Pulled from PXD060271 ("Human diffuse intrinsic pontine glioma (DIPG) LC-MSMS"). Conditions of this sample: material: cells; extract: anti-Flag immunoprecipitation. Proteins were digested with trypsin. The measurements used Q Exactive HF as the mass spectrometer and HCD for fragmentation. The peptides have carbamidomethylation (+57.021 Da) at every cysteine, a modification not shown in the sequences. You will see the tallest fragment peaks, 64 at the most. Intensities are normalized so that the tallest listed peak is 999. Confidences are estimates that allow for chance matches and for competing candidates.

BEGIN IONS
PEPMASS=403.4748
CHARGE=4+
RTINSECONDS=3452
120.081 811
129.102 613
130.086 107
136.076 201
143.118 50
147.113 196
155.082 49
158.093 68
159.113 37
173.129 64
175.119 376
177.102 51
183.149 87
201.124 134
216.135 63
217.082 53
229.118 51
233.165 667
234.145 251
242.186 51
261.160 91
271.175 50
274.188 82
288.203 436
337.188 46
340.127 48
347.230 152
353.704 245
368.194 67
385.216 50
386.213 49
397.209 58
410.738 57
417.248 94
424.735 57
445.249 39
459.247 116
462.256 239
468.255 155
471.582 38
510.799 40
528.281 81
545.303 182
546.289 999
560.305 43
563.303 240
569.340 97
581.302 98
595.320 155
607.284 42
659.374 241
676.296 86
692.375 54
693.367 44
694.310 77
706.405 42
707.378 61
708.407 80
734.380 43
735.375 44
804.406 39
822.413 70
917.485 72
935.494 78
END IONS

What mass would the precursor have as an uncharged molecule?
Taking the proton mass 1.00728 off the m/z and then multiplying by 4 gives 1609.870 Da.

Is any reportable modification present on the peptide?
None.

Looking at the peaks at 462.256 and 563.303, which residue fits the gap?
The gap comes to 101.047. The residue that fits is threonine (T), residue mass 101.048.

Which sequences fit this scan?
IKSDHPGISITDLSK
How sure: almost certain

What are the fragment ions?
129.10 y1-H2O; 130.09 y1-NH3; 147.11 y1; 216.14 y2-H2O; 234.15 y2; 242.19 b2; 340.13 int(SDH); 347.23 y3; 368.19 b7 2+; 424.74 b8 2+; 459.25 b9-H2O 2+; 462.26 y4; 468.26 b9 2+; 563.30 y5; 581.30 b5; 735.38 b7; 917.49 b9-H2O; 935.49 b9